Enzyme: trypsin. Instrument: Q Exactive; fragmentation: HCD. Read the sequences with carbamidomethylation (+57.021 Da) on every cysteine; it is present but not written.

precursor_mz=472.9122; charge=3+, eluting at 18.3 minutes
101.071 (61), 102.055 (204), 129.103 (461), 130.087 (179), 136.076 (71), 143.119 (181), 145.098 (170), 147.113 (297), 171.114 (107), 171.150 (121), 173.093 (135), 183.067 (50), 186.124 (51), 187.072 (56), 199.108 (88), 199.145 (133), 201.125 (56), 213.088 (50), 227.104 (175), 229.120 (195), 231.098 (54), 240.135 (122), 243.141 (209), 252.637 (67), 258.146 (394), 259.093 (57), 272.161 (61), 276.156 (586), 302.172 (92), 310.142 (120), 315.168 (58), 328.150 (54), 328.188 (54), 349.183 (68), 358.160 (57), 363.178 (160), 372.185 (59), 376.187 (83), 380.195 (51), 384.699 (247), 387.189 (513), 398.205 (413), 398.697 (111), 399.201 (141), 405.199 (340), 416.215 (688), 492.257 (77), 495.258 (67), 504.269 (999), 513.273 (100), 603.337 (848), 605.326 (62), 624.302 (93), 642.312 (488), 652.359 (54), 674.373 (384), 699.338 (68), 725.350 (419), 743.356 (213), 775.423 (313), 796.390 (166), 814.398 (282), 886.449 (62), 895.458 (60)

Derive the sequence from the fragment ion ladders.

Since the precursor at m/z 472.9122 has charge 3+, its neutral mass is 1415.715 Da.

y series, read from the C-terminus, beginning at water plus a proton (19.018):
y1 147.113: +128.095 = K
y2 276.156: +129.043 = E
y3 405.199: +129.043 = E
y4 504.269: +99.070 = V
y5 603.337: +99.068 = V
y6 674.373: +71.036 = A
y7 775.423: +101.050 = T
Beyond the last y ion, up to the whole peptide (MH+): 641.30 = a gap, left open

b-ion ladder, read starting at the N-terminus, from a single proton (1.007):
b2 186.124: +185.117 = a gap, perhaps G + K
b3 315.168: +129.044 = E
b4 416.215: +101.047 = T
b5 513.273: +97.058 = P
b6 642.312: +129.039 = E
b7 743.356: +101.044 = T
b8 814.398: +71.042 = A

Reading, N- to C-terminus: [gap 185.117]ETPETAVVEEK (unresolved stretches are given as masses).

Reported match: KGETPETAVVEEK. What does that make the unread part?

KG accounts for the 185.117 gap (calc. 185.116).
The peptide's calculated mass is 1415.714 Da.

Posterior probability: 99%
Annotation:
147.113  y1
276.156  y2
405.199  y3
504.269  y4
252.637  y4^2
603.337  y5
302.172  y5^2
674.373  y6
775.423  y7
186.124  b2
315.168  b3
416.215  b4
513.273  b5
642.312  b6
743.356  b7
372.185  b7^2
814.398  b8
129.103  y1-H2O
130.087  y1-NH3
258.146  y2-H2O
387.189  y3-H2O
886.449  y8-H2O
492.257  y9-H2O^2
398.205  b4-H2O
495.258  b5-H2O
624.302  b6-H2O
725.350  b7-H2O
363.178  b7-H2O^2
796.390  b8-H2O
398.697  b8-H2O^2
895.458  b9-H2O
143.119  internal AV-CO
145.098  internal TA-CO
171.114  internal AV
171.150  internal VV-CO
173.093  internal TA
187.072  internal GE
199.108  internal TP
199.145  internal VV
201.125  internal VE-CO
213.088  internal ET-H2O
227.104  internal PE
229.120  internal VE
231.098  internal ET
259.093  internal EE
272.161  internal TAV
310.142  internal ETP-H2O
328.150  internal ETP
328.188  internal VVE
358.160  internal VEE
102.055  immonium E